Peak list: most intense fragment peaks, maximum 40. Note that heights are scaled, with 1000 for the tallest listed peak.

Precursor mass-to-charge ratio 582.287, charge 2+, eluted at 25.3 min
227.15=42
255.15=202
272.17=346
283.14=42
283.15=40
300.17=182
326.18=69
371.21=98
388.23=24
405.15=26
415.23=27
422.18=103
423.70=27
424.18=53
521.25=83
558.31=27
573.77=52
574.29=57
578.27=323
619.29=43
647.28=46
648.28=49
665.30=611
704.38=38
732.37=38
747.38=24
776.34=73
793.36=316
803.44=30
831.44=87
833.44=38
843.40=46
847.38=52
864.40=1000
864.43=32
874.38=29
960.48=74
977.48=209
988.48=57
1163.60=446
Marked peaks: y3 at 422.18, y4 at 521.25, y5 at 578.27, y6 at 665.30, y7 at 793.36, y8 at 864.40, y9 at 977.48, b2 at 300.17, b3 at 371.21, y3-NH3 at 405.15, y6-NH3 at 648.28, y7-NH3 at 776.34, y8-NH3 at 847.38, y8-H2O++ at 423.70, a2 at 272.17, p-NH3++ at 573.77
Candidate: WLAQSGVC(cam)SR [high, 99%]
Mods: carbamidomethylation on C8 | Explained intensity: 69% | Bonds covered: 7 of 9 | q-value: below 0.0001 | Protein match: Dual-specificity RNA pseudouridine synthase RluF (CCNA_00898, A0A0H3C4W2) | Precursor neutral mass: 1162.559 Da
Probably mixed in: RDEAFLVEGK, 2+, precursor 582.31. Ions: b5 at 619.29, b6 at 732.37, b7 at 831.44, b8 at 960.48

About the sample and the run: Material from Caulobacter vibrioides NA1000 was analysed. Experimental condition: strain: NA1000; material: whole cells. Enzymatic digestion was performed using trypsin. The experiment used timsTOF Pro as its mass spectrometer.